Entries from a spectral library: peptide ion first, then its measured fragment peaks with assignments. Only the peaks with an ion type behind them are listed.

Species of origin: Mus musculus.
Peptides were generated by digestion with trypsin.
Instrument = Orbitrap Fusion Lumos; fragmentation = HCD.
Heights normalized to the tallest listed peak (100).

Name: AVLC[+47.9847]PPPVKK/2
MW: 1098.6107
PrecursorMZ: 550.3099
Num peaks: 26
129.10 4 y1-H2O
130.09 2 y1-NH3
143.12 21 a2
147.11 3 y1
171.11 17 b2
195.11 2 int(PP)
197.13 2 int(PV)
256.20 1 a3
257.20 2 y2-H2O
275.21 5 y2
284.20 36 b3
284.69 2 y5^2
294.18 2 int(PPV)
325.22 3 int(PVK)
333.22 40 y6^2
391.23 4 int(PPPV)
408.72 2 y7^2
422.27 7 int(PPVK)
435.19 2 b4
453.32 1 y4-H2O
471.33 13 y4
519.33 9 int(PPPVK)
568.38 22 y5
665.43 100 y6
816.42 6 y7
929.51 2 y8
Match confidence: 90%

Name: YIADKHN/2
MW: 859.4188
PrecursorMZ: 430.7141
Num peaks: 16
110.07 15 immonium H
133.06 3 y1
136.07 100 immonium Y
244.13 4 int(DK)
249.16 61 a2
252.11 7 y2-H2O
253.09 8 y2-NH3
266.16 5 int(KH)
270.12 52 y2
398.21 14 y3
452.22 6 int(ADKH)
513.24 6 y4
566.27 5 y5-H2O
567.25 5 y5-NH3
584.28 31 y5
697.36 7 y6
Match confidence: 99%